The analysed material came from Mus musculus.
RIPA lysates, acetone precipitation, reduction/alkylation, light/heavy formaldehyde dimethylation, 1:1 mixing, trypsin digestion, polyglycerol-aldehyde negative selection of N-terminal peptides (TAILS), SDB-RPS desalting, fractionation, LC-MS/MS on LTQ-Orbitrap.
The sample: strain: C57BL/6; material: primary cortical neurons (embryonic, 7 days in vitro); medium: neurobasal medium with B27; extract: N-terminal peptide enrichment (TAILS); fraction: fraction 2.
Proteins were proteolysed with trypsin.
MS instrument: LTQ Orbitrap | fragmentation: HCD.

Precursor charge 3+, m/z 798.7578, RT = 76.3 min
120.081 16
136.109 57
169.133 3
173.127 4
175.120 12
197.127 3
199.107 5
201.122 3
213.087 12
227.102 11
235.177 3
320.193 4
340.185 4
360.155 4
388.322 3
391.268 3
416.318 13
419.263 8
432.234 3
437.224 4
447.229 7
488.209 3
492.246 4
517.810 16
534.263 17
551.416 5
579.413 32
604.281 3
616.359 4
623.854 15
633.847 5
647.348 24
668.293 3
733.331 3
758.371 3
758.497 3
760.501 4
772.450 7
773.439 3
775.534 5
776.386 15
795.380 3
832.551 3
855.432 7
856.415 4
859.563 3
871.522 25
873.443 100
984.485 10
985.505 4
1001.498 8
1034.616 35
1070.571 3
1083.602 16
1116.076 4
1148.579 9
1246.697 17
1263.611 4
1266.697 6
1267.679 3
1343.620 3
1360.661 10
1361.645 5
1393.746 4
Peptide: (+32.06)-MVGVK(+32.06)PVGSDPDFQPELSGAGSR
Chance of being right: 90%
Modifications: a deuterated dimethyl label on the N-terminus and a deuterated dimethyl label on K5
Elemental formula: C104H160[2H]8N28O34S
Monoisotopic mass: 2393.2501 Da
Intensity explained: 83%
Bond coverage: 16 of 22
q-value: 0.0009
Observed mass: 2393.252 Da
Residues the ladder does not order: V2-G3, P6-V7, S9-D10, G19-S22
Peak labels: {"120.081": "immonium F", "136.109": "a_1", "169.133": "PV-CO internal", "173.127": "LS-CO internal", "175.120": "y_1", "197.127": "PV internal", "199.107": "PE-CO internal", "201.122": "LS internal", "213.087": "DP internal", "227.102": "PE internal", "235.177": "a_2", "320.193": "b_3", "340.185": "PEL internal", "360.155": "PDF internal", "391.268": "a_4", "416.318": "VGVK(+32.06) internal", "419.263": "b_4", "437.224": "y_9++", "447.229": "y_5", "492.246": "y_10-H2O++", "517.810": "b_10++", "534.263": "y_6", "551.416": "a_5", "579.413": "b_5", "623.854": "b_12++", "647.348": "y_7", "758.371": "y_8-H2O", "758.497": "b_7-NH3", "775.534": "b_7", "776.386": "y_8", "832.551": "b_8", "855.432": "y_9-H2O", "856.415": "y_9-NH3", "873.443": "y_9", "984.485": "y_10-NH3", "1001.498": "y_10", "1034.616": "b_10", "1116.076": "y_22++", "1148.579": "y_11", "1246.697": "b_12", "1263.611": "y_12", "1343.620": "y_13-NH3", "1360.661": "y_13", "1393.746": "b_13"}